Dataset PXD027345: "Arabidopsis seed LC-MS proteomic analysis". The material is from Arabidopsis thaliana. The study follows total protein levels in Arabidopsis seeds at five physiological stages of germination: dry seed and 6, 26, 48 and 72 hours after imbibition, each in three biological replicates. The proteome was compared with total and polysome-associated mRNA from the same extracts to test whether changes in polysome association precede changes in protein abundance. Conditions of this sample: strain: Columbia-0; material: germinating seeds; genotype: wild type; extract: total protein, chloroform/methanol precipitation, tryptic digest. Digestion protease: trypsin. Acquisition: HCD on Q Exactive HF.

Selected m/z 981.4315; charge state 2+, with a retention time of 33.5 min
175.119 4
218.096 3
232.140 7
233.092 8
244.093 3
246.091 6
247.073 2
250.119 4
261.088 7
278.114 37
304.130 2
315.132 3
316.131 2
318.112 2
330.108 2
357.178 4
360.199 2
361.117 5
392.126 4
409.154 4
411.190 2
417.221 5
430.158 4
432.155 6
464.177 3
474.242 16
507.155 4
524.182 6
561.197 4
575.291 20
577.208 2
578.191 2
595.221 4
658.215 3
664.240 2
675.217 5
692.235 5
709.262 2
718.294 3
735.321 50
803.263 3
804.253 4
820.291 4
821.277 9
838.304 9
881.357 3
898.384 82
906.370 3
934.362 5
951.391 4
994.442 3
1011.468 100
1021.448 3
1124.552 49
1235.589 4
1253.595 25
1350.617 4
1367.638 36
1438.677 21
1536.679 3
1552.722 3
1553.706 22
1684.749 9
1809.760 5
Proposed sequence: YNMN[Deamidated]ANEILYC[Carbamidomethyl]TGGQGR
Confidence in the match: 0.99
Mods: deamidation on N4 and carbamidomethylation on C11
Chemical formula: C81H124N24O29S2
Share of listed intensity explained: 92%
Bond coverage: 15 of 16
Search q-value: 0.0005
Neutral mass: 1960.848 Da
Explained peaks:
1011.468 → y9
898.384 → y8
735.321 → y7
1124.552 → y10
278.114 → b2
1367.638 → y12
1253.595 → y11
1553.706 → y14
1438.677 → y13
575.291 → y6
474.242 → y5
821.277 → b7-NH3
1684.749 → y15
838.304 → b7
232.140 → y2
261.088 → b2-NH3
524.182 → b4
432.155 → internal NMN[Deamidated]A
246.091 → internal NM
417.221 → y4
692.235 → b6-NH3
361.117 → internal NMN[Deamidated]
934.362 → b8-NH3
1350.617 → y12-NH3
951.391 → b8
430.158 → internal N[Deamidated]ANE
409.154 → b3
507.155 → b4-NH3
595.221 → b5
250.119 → a2
175.119 → y1
1235.589 → y11-H2O
357.178 → internal NEI
392.126 → b3-NH3
820.291 → b7-H2O
244.093 → internal NE
718.294 → y7-NH3
994.442 → y9-NH3
315.132 → internal ANE
881.357 → y8-NH3
1536.679 → y14-NH3
218.096 → internal NM-CO
578.191 → b5-NH3
360.199 → y3
247.073 → internal MN[Deamidated]
709.262 → b6
577.208 → b5-H2O
318.112 → internal MN[Deamidated]A